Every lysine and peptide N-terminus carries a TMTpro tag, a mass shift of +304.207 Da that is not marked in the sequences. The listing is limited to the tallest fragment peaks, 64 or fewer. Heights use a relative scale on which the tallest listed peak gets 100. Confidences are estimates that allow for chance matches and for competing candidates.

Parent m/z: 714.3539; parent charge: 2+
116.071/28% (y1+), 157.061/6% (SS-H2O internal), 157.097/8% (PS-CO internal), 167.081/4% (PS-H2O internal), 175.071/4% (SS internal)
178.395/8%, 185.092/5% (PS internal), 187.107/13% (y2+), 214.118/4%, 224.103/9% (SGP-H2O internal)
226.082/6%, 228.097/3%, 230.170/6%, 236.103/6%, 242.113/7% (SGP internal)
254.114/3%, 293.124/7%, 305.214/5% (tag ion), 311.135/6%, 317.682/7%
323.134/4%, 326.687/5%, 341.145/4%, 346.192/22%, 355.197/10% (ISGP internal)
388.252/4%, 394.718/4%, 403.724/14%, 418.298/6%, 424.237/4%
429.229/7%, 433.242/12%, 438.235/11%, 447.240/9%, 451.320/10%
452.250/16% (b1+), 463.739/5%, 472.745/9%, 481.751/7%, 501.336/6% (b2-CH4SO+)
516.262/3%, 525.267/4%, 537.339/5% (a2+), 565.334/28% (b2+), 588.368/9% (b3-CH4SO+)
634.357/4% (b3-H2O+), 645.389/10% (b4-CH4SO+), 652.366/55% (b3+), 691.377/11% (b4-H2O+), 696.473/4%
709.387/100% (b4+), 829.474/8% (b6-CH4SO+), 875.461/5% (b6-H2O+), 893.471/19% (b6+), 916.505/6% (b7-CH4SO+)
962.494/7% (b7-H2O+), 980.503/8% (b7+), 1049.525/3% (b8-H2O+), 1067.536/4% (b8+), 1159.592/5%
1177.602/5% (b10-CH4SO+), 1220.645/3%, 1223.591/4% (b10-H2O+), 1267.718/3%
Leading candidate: M[+15.9949]ISGPSSSSSAP (confidence 99%)
Formula: C52[13C]7H99N13[15N]2O23S; Theoretical neutral mass: 1426.6935 Da; Intensity explained: 66%; Backbone bonds with an ion: 9 of 11; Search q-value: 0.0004; Protein: Holocytochrome-c synthase (CYC3, P06182); Position in protein: 258-269; Observed mass: 1426.693 Da

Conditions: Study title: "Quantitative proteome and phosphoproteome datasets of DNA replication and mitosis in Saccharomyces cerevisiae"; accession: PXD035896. Organism of origin: Saccharomyces cerevisiae. Conditions of this sample: strain: W303; material: cells; genotype: wild type; medium: YEPD (yeast extract, peptone, glucose); method: TMT isobaric labelling. Enzyme: trypsin. The experiment used HCD for fragmentation.